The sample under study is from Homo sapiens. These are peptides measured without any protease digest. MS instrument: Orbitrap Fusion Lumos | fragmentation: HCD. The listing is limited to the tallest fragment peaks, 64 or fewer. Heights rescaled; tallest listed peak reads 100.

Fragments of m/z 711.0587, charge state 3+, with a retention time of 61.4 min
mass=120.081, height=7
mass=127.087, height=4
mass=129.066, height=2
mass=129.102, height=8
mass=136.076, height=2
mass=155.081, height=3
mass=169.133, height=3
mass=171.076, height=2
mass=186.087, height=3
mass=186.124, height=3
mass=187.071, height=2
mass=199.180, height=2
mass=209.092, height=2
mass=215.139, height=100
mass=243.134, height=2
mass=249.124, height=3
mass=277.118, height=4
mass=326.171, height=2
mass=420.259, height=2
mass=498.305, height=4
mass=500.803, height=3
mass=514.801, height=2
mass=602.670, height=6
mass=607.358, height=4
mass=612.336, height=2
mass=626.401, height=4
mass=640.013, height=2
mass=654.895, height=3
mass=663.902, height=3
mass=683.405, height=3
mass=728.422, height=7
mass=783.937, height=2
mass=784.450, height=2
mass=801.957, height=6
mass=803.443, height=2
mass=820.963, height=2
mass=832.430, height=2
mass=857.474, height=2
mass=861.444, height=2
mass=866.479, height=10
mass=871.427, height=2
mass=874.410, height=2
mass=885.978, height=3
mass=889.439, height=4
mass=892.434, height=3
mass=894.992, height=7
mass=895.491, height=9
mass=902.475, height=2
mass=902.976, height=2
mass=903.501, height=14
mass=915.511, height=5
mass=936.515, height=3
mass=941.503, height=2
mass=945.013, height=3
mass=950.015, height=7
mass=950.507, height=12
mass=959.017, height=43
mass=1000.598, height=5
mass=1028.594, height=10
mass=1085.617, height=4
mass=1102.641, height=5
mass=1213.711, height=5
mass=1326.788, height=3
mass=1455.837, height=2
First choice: IIRDKGTMLGKIEFEGQPV
Certainty: 0.99
Close rivals: n/a
Modified residues: none; Formula: C95H159N25O28S; Calculated mass: 2130.1507 Da
Labelled peaks: y2+ = 215.139; b17++ = 959.017; b17-NH3++ = 950.507; b9+ = 1028.594; b15++ = 866.479; b16++ iso1 = 895.491; imm. F = 120.081; b16++ = 894.992; b17-H2O++ = 950.015; b13++ = 728.422; b14++ = 801.957; b8+ = 915.511; b11+ = 1213.711; a9+ = 1000.598; internal EF = 277.118; b11++ = 607.358; b5+ = 626.401; b4+ = 498.305; b10+ = 1085.617; internal EF-CO = 249.124; internal GQ = 186.087; b12++ = 663.902; b12-H2O++ = 654.895; b12+ = 1326.788; internal KG = 186.124; b16-H2O++ = 885.978; y3-NH3+ = 326.171; b15-H2O++ = 857.474; internal IE = 243.134; internal EG = 187.071; b13+ = 1455.837; b9++ = 514.801; a2+ = 199.180